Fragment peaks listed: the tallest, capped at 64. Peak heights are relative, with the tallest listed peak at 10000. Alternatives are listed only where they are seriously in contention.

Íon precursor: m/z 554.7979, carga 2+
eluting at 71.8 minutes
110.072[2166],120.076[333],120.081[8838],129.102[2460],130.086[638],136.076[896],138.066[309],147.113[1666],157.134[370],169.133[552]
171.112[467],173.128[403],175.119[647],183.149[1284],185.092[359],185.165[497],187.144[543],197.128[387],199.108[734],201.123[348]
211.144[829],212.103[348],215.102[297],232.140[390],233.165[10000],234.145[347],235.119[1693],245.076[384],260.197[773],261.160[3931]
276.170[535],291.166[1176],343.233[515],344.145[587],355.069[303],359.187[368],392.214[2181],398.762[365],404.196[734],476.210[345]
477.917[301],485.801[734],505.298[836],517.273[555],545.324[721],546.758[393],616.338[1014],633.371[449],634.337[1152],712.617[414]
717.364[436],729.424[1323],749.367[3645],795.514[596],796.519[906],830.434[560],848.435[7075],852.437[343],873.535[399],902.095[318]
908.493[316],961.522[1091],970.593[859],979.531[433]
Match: FLVDEITGSK (confidence 99%)
Modifications: none
Monoisotopic mass: 1107.5812 Da
Bond coverage: 9 of 9
Protein: Nucleolar protein 58 (A0A0F7SHJ1)
Location: 74-83
Taxon: Phaffia rhodozyma
Precursor neutral mass: 1107.581 Da
Order not shown by the fragments: none
Interpreted peaks:
110.072[2166] = unknown,120.076[333] = unknown,120.081[8838] = imm F,129.102[2460] = y1-H2O,130.086[638] = y1-NH3,136.076[896] = unknown,138.066[309] = unknown,147.113[1666] = y1,157.134[370] = unknown,169.133[552] = unknown
171.112[467] = unknown,173.128[403] = unknown,175.119[647] = unknown,183.149[1284] = unknown,185.092[359] = unknown,185.165[497] = unknown,187.144[543] = unknown,197.128[387] = unknown,199.108[734] = unknown,201.123[348] = unknown
211.144[829] = unknown,212.103[348] = unknown,215.102[297] = internal-VD,232.140[390] = unknown,233.165[10000] = a2,234.145[347] = y2,235.119[1693] = unknown,245.076[384] = internal-DE,260.197[773] = unknown,261.160[3931] = b2
276.170[535] = unknown,291.166[1176] = y3,343.233[515] = unknown,344.145[587] = internal-VDE,355.069[303] = unknown,359.187[368] = unknown,392.214[2181] = y4,398.762[365] = unknown,404.196[734] = unknown,476.210[345] = unknown
477.917[301] = unknown,485.801[734] = unknown,505.298[836] = y5,517.273[555] = unknown,545.324[721] = unknown,546.758[393] = unknown,616.338[1014] = unknown,633.371[449] = unknown,634.337[1152] = y6,712.617[414] = unknown
717.364[436] = unknown,729.424[1323] = unknown,749.367[3645] = y7,795.514[596] = unknown,796.519[906] = unknown,830.434[560] = unknown,848.435[7075] = y8,852.437[343] = unknown,873.535[399] = unknown,902.095[318] = unknown
908.493[316] = unknown,961.522[1091] = y9,970.593[859] = unknown,979.531[433] = unknown

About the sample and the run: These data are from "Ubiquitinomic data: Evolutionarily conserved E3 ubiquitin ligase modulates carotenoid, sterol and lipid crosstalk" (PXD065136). The sample comes from Phaffia rhodozyma. Conditions of this sample: strain: CBS 6938; genotype: wild type; material: cells; time: 12 h culture; extract: K-ε-GG ubiquitin remnant peptide enrichment. enzyme=trypsin. The mass spectrometer used was Q Exactive HF-X, with HCD as the fragmentation method.